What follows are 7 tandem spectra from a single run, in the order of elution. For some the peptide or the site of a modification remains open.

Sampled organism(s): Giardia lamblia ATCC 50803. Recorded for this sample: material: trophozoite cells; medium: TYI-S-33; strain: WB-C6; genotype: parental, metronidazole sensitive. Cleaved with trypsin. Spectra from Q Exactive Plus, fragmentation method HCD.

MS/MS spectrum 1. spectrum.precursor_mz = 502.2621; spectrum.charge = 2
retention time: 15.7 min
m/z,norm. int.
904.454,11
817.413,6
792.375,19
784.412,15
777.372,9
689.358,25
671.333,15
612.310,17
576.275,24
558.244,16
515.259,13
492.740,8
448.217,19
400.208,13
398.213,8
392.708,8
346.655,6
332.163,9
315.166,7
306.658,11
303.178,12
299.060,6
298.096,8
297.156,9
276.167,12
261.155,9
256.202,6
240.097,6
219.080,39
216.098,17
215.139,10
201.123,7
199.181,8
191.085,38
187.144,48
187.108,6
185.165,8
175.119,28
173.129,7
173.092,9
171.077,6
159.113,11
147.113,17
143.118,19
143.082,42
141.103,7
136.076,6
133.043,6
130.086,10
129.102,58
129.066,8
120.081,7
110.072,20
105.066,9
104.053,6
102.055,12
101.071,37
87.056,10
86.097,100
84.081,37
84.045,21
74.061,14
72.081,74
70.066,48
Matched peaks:
175.119: y1
448.217: y4
576.275: y5
689.358: y6
817.413: y7
904.454: y8
187.108: b2
315.166: b3
216.098: y4-NH3²⁺
400.208: y7-H2O²⁺
297.156: b3-H2O
159.113: a2
72.081: imm(V)
84.045: imm(Q-NH3)
86.097: imm(L/I)
101.071: imm(Q)
Matches:
- VSQLQSADR | secure, 99%
Formula: C40H70N14O16 | Share of listed intensity explained: 36% | Cleavages seen: 6 of 8 | Source protein: 20S proteasome alpha subunit 1 (GL50803_0016924, A8BPD3) | Neutral mass: 1002.510 Da | Termini: one end was not made by the enzyme

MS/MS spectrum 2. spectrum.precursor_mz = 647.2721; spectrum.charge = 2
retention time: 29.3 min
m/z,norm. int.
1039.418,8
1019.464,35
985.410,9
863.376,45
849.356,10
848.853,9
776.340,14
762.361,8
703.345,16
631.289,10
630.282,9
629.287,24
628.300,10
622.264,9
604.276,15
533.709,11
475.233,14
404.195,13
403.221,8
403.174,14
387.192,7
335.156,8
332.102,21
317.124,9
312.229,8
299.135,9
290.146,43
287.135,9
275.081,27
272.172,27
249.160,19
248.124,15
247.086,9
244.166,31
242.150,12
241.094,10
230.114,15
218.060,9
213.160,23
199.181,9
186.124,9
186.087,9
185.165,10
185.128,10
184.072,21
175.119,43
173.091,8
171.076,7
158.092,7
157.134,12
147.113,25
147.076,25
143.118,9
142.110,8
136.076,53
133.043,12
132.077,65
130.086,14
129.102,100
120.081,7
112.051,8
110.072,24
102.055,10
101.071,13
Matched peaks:
147.113: y1
244.166: y2
404.195: y3
475.233: y4
604.276: y5
703.345: y6
863.376: y7
1019.464: y9
275.081: b2
332.102: b3
129.102: y1-H2O
130.086: y1-NH3
247.086: a2
102.055: imm(E)
133.043: imm(C(cam))
Matches:
- [+57.0215]-GC[+57.0215]GVC[+57.0215]VEAC[+57.0215]PK | favoured, 70%
Neutral mass: 1292.530 Da

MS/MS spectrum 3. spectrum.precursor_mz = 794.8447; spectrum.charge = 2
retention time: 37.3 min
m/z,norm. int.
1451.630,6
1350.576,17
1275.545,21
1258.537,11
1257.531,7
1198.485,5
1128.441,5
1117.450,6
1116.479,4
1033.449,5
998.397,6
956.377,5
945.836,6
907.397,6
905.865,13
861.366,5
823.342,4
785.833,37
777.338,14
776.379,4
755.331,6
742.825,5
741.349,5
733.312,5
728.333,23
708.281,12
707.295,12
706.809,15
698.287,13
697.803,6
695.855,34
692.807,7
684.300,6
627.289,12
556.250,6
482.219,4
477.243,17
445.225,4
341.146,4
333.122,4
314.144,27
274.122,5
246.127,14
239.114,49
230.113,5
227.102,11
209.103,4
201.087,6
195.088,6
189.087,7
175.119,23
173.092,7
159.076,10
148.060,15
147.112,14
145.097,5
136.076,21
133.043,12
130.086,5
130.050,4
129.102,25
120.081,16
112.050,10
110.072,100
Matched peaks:
314.144: y3
556.250: y6
627.289: y7
728.333: y8
1116.479: y11
1350.576: y13
1451.630: y14
239.114: b2
861.366: b7
1033.449: b9
1275.545: b12
706.809: b13²⁺
159.076: y2-H2O
1257.531: b12-H2O
1258.537: b12-NH3
697.803: b13-H2O²⁺
698.287: b13-NH3²⁺
733.312: b14-H2O²⁺
785.833: precursor-H2O²⁺
145.097: int(TA-CO)
173.092: int(TA)
189.087: int(TS)
209.103: int(HA)
230.113: int(TAG)
246.127: int(C[+57.0215]I-CO)
274.122: int(C[+57.0215]I)
110.072: imm(H)
120.081: imm(F)
133.043: imm(C(cam))
Matches:
- HTSFDC[+57.0215]ITAGGQHAS | secure, 99%
Formula: C65H97N21O24S | Share of listed intensity explained: 58% | Cleavages seen: 8 of 14 | Source protein: Xaa-Pro dipeptidase (GL50803_0017327, A8BK79) | Neutral mass: 1587.675 Da | Termini: one end was not made by the enzyme

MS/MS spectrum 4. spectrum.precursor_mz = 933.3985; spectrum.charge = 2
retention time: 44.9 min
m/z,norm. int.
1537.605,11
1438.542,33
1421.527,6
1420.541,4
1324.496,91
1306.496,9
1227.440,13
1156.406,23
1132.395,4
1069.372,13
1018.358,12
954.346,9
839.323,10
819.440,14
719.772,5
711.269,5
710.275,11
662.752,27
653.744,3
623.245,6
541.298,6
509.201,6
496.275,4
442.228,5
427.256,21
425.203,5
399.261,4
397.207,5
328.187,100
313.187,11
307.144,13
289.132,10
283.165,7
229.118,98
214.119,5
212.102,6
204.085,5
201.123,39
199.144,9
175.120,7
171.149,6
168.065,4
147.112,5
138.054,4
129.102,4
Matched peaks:
147.112: y1
307.144: y2
509.201: y4
623.245: y5
710.275: y6
839.323: y7
954.346: y8
1069.372: y9
1156.406: y10
1227.440: y11
1324.496: y12
662.752: y12²⁺
1438.542: y13
719.772: y13²⁺
1537.605: y14
229.118: b2
328.187: b3
427.256: b4
541.298: b5
129.102: y1-H2O
289.132: y2-H2O
1306.496: y12-H2O
653.744: y12-H2O²⁺
201.123: a2
399.261: a4
171.149: int(VV-CO)
199.144: int(VV)
212.102: int(NP)
214.119: int(VN)
313.187: int(VVN)
Matches:
- DIVVNPASDDESNSDC[+57.0215]K picked at isotope +1 | secure, 99%
Formula: C73H117N21O34S | Share of listed intensity explained: 87% | Cleavages seen: 14 of 16 | Source protein: Uncharacterized protein (GL50803_0014346, D3KIC1) | Neutral mass: 1864.782 Da (M+1 peak)

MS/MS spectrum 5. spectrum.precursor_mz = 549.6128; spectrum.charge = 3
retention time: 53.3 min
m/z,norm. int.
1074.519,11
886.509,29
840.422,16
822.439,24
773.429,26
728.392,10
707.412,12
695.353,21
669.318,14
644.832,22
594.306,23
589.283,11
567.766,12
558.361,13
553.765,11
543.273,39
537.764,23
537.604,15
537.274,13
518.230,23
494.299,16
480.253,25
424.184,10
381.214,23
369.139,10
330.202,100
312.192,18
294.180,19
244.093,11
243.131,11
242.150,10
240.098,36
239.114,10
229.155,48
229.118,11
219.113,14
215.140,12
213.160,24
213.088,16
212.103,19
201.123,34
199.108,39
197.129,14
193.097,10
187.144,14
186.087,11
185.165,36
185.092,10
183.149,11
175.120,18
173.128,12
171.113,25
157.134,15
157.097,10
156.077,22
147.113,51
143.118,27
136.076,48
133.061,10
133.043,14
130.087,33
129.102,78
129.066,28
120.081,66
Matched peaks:
147.113: y1
294.180: y2
381.214: y3
494.299: y4
707.412: y6
822.439: y7
480.253: y8²⁺
1074.519: y9
537.764: y9²⁺
594.306: y10²⁺
644.832: y11²⁺
695.353: y12²⁺
129.102: y1-H2O
130.087: y1-NH3
239.114: b2-H2O
240.098: b2-NH3
669.318: b6-H2O
518.230: b9-H2O²⁺
567.766: b10-H2O²⁺
543.273: precursor-H2O³⁺
120.081: imm(F)
Matches:
- QQTTIDHDNVLSFK picked at isotope +1 | secure, 99%
Formula: C71H112N20O25 | Share of listed intensity explained: 40% | Cleavages seen: 11 of 13 | Source protein: Eukaryotic translation initiation factor 2 beta subunit (GL50803_0091398, A8BXX1) | Neutral mass: 1645.817 Da (M+1 peak)

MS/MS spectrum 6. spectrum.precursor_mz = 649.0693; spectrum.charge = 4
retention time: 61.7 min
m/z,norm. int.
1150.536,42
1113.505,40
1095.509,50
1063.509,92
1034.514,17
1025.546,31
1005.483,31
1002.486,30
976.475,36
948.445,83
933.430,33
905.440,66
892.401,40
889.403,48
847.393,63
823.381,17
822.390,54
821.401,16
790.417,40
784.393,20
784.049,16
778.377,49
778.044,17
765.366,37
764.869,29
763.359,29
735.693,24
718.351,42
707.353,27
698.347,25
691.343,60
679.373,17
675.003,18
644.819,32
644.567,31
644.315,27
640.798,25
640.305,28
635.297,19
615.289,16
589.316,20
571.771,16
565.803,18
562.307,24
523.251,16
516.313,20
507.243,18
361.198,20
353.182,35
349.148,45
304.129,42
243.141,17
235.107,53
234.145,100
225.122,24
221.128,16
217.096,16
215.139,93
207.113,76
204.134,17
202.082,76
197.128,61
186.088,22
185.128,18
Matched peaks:
234.145: y2
507.243: y5
635.297: y6
763.359: y7
892.401: y8
1005.483: y9
571.771: y10²⁺
615.289: y11²⁺
707.353: y13²⁺
764.869: y14²⁺
821.401: y15²⁺
698.347: y19³⁺
784.049: y21³⁺
1002.486: y18-H2O²⁺
225.122: b2-H2O
353.182: b3-H2O
933.430: b8-H2O
1034.514: b18-H2O²⁺
215.139: a2
644.315: precursor-H2O⁴⁺
644.567: precursor-NH3⁴⁺
644.819: precursor-NH3⁴⁺+i
765.366: y14²⁺+i
Matches:
- ELQEAHDKIDALSHLEQQASDSK picked at isotope +1 | secure, 99%
Formula: C108H174N32O42 | Share of listed intensity explained: 33% | Cleavages seen: 13 of 22 | Source protein: Axoneme-associated protein GASP-180 (GL50803_0013475, A0A644F9I4) | Neutral mass: 2592.248 Da (M+1 peak)

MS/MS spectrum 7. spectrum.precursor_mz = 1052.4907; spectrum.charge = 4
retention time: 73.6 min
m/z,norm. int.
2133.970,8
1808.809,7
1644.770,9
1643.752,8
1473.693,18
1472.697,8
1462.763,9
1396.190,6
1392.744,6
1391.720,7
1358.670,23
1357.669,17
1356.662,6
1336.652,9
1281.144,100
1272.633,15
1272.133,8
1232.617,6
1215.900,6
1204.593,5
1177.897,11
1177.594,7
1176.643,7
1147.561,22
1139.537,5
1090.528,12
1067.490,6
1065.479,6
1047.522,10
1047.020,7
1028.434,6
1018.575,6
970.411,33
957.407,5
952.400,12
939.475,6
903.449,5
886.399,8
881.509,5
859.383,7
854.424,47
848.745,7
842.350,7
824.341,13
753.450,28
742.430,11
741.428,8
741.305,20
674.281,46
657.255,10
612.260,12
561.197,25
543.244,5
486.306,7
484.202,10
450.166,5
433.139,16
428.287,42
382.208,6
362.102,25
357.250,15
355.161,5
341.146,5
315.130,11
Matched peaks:
357.250: y3
428.287: y4
753.450: y7
881.509: y8
1018.575: y9
1176.643: y11
1391.720: y13
1462.763: y14
939.475: y18²⁺
1047.020: y20²⁺
1090.528: y21²⁺
1147.561: y22²⁺
1232.617: y24²⁺
1281.144: y25²⁺
854.424: y25³⁺
362.102: b3
433.139: b4
561.197: b5
674.281: b6
957.407: b9
1028.434: b10
1272.133: y25-H2O²⁺
1336.652: y26-NH3²⁺
657.255: b6-NH3
315.130: int(DAQ)
355.161: int(PDAA)
382.208: int(PGIN)
484.202: int(PDAAE)
612.260: int(PDAAEQ)
1047.522: y20²⁺+i
1272.633: y25-H2O²⁺+i
Matches:
- DMDAQLPDAAEQETQPGINSSQSDNVASQSAHQPIDAPLK picked at isotope +3 | probable, 95%
Formula: C173H275N51O69S | Share of listed intensity explained: 63% | Cleavages seen: 20 of 39 | Source protein: Uncharacterized protein (GL50803_00137753, A8BYT7) | Neutral mass: 4205.934 Da (M+3 peak)